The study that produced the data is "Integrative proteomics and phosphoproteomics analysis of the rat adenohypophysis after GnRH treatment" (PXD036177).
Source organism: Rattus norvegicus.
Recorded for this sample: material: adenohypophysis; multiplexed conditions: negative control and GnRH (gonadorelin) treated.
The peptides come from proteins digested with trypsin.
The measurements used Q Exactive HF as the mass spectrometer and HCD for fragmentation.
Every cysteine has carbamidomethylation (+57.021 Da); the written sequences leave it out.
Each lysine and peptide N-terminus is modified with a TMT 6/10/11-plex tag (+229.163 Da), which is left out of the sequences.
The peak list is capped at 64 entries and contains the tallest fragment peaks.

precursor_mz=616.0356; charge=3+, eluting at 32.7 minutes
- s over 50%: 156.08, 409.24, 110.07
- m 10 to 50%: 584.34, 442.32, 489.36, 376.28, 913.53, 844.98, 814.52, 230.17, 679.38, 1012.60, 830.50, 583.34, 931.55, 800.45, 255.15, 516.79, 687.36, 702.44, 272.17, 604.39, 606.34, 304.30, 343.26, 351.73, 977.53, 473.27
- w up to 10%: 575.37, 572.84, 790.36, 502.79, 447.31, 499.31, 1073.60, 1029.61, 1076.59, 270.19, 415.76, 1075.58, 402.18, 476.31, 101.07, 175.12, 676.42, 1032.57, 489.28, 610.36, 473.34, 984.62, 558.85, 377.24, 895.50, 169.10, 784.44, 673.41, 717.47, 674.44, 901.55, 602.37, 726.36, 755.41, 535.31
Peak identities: 376.28 (y1), 489.36 (y2), 604.39 (y3), 717.47 (y4), 814.52 (y5), 901.55 (y6), 1029.61 (y7), 351.73 (b2++), 409.24 (b3++), 473.27 (b4++), 1032.57 (b5), 516.79 (b5++), 679.38 (b8++), 1012.60 (y7-NH3), 800.45 (b3-NH3), 610.36 (parent-NH3+++), 101.07 (Imm-Q), 230.17 (intact tag)
Candidates:
1. KDDQSPLDIK	0.99
PTMs: only the fixed ones
Theoretical neutral mass: 1845.0816 Da
Explained intensity: 32%
Cleavages seen: 8 of 9
From protein: Microtubule-associated protein 2 (Map2, P15146)
Residues: 1047-1056
Organism: Rattus norvegicus
Likely interfering peptide: LVPYQM[Oxidation]VH, charge 2, m/z 616.34; its peaks: 156.08 (y1), 255.15 (y2), 402.18 (y3), 442.32 (b2), 702.44 (b4), 790.36 (y6), 830.50 (b5), 977.53 (b6)